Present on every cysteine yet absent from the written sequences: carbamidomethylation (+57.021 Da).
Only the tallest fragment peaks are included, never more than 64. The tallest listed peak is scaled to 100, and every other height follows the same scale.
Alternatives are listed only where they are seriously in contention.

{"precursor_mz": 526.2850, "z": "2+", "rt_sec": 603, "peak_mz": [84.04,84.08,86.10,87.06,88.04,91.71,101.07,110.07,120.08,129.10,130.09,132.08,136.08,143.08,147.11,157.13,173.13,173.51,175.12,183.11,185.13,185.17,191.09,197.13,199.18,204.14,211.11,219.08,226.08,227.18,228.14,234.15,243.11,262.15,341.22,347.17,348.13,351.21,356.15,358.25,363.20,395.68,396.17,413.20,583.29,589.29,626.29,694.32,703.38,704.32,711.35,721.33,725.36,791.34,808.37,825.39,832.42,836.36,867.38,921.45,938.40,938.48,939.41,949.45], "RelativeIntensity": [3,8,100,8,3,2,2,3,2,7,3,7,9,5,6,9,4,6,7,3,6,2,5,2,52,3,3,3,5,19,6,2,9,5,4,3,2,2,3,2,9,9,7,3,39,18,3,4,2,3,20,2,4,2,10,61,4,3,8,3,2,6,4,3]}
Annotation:
| m/z | ion |
|---|---|
| 175.12 | y1 +R |
| 262.15 | y2 +S |
| 363.20 | y3 +T |
| 583.29 | y5 +GY |
| 711.35 | y6 +Q |
| 825.39 | y7 +N |
| 413.20 | y7^2 |
| 938.48 | y8 +L |
| 227.18 | b2 +LL |
| 341.22 | b3 +N |
| 694.32 | y6-NH3 |
| 347.17 | y6-H2O^2 |
| 808.37 | y7-NH3 |
| 921.45 | y8-NH3 |
| 199.18 | a2 |
| 228.14 | int(LN) |
| 243.11 | int(NQ) |
| 84.04 | Q-NH3 immonium |
| 86.10 | L/I immonium |
| 87.06 | N immonium |
| 101.07 | Q immonium |
| 136.08 | Y immonium |
Proposed sequence: LLNQGYTSR (prob. 99%)
Intensity explained: 68%; Protein match: Alkyl/aryl-sulfatase BDS1 (BDS1, Q08347); Location: 368-376; Neutral mass: 1050.555 Da; Stretches of unproven order: G5-Y6

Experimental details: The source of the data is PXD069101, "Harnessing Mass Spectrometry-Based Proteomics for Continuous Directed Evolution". Sample from Saccharomyces cerevisiae. Recorded for this sample: method: nano C18 LC, Orbitrap Fusion DDA, label-free. The protease used was trypsin. Dissociation method: HCD.